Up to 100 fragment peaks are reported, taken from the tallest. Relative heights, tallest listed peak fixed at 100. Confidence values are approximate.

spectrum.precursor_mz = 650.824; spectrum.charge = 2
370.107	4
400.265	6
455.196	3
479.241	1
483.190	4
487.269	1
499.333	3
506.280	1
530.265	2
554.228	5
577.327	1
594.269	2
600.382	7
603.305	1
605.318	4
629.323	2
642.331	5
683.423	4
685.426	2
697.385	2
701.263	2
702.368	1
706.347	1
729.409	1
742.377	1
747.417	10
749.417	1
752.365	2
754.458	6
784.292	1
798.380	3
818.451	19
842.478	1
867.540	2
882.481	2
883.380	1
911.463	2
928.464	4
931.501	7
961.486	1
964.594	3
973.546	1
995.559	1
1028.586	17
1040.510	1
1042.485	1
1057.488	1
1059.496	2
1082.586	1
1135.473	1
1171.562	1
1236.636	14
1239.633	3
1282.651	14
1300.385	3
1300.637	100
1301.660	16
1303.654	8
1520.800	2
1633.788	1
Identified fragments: y3 +PRK (400.265); y4 +V (499.333); y5 +T (600.382); y6 +M(+15.99) (747.417); y7 +A (818.451); y9 +PI (1028.586); b3 +C(+39.99)EP (370.107); b4 +I (483.190); b5 +A (554.228); b6 +M(+15.99) (701.263); y6-64 (683.423); y6-18 (729.409); y7-64 (754.458); y8-64 (867.540); y9-64 (964.594); y9-17(2+) (506.280); b7-18 (784.292); a4 (455.196); precursor (1300.637); int. PIAM(+15.99)T (530.265)
Peptide: C(+39.99)EPIAM(+15.99)TVPRK
Confidence: likely
Neutral mass: 1299.633 Da

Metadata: The sample was taken from Mus musculus. The sample: extract: BONCAT-labelled protein enrichment (DBCO beads). Proteolysis was carried out with trypsin. Instrument | timsTOF Pro.